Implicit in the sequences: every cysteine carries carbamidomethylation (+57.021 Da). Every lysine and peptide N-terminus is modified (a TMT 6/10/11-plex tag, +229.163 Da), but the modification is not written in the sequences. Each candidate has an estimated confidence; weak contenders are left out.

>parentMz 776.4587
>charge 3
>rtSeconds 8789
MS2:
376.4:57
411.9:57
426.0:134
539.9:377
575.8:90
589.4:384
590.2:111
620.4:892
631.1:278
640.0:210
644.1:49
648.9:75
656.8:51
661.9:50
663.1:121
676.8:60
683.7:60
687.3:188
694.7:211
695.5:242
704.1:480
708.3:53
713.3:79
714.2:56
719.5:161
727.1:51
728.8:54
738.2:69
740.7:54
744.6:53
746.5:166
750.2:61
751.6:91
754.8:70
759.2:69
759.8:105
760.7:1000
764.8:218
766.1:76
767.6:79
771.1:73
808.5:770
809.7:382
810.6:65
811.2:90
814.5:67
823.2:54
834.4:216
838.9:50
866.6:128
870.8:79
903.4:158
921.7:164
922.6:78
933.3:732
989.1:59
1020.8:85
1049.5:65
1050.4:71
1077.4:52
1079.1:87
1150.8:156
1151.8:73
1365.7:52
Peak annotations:
921.7 y8
1150.8 y10
575.8 y10++
426.0 b5++
539.9 b7++
589.4 b8++
640.0 b9++
704.1 b10++
760.7 b11++
1020.8 b16++
1077.4 b17++
631.1 b9-H2O++
751.6 b11-H2O++
922.6 y8 iso1
1151.8 y10 iso1
Best candidate: LEQIHLDVTQLPNPLVLR
Reliability: 50%
Runners-up: LEQLHLDVTQLPNPLVLR 50%

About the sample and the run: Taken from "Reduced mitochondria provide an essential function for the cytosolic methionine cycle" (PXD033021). Sample: Paratrimastix pyriformis. Proteolysis was carried out with trypsin. The measurements used Orbitrap Fusion as the mass spectrometer and CID for fragmentation. Fragments were measured at unit resolution, so match them within 0.5 m/z.